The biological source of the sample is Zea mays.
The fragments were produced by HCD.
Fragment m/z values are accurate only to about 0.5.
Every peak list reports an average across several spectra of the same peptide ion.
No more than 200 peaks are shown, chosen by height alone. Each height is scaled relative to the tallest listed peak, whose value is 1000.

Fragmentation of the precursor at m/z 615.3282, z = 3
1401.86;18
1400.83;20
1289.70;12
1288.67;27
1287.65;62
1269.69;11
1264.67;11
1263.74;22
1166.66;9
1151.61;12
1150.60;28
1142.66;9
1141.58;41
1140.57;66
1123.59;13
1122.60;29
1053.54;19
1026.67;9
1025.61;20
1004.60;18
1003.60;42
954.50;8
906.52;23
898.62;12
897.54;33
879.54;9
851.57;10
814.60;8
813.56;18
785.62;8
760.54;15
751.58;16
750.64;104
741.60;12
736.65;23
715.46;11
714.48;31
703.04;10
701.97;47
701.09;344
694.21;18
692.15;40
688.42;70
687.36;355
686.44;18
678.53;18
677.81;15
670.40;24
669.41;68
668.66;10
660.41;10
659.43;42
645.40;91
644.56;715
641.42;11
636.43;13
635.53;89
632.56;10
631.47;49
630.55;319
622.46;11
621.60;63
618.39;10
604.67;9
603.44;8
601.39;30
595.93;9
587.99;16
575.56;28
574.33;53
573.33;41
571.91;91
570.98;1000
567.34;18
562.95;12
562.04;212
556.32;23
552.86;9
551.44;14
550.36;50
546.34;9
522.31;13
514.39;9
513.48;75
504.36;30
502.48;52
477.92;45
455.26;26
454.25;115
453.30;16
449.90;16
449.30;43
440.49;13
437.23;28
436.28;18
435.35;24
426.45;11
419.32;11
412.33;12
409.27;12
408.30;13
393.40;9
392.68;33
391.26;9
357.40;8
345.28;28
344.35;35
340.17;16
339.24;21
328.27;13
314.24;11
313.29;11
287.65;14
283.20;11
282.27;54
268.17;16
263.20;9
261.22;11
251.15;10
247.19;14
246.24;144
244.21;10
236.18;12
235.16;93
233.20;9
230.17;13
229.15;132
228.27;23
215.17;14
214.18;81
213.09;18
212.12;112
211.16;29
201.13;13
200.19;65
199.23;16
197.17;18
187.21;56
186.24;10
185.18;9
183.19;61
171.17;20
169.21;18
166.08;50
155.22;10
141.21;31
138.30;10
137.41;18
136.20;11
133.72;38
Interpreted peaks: 229.15 y2-NH3; 235.16 b2; 246.24 y2; 392.68 b7++; 437.23 b4; 449.30 b8++; 477.92 b9++; 513.48 b10++; 556.32 b5-H2O; 562.04 b11-H2O++; 570.98 b11++; 574.33 b5; 635.53 b12-H2O++; 644.56 b12++; 669.41 b6-H2O; 670.40 b6-H2O M+1; 687.36 b6; 688.42 b6 M+1; 701.09 b13++; 750.64 b14++; 897.54 b8; 898.62 b8 M+1; 1025.61 b10; 1026.67 b10 M+1; 1122.60 b11-H2O; 1123.59 b11-H2O M+1; 1140.57 b11; 1141.58 b11 M+1; 1287.65 b12; 1288.67 b12 M+1; 1400.83 b13; 1401.86 b13 M+1
Rank 1: HPSDHLPIGADFLVVNI
Reliability: confident, 99%
Formula: C85H130N22O24 | Explained intensity: 57%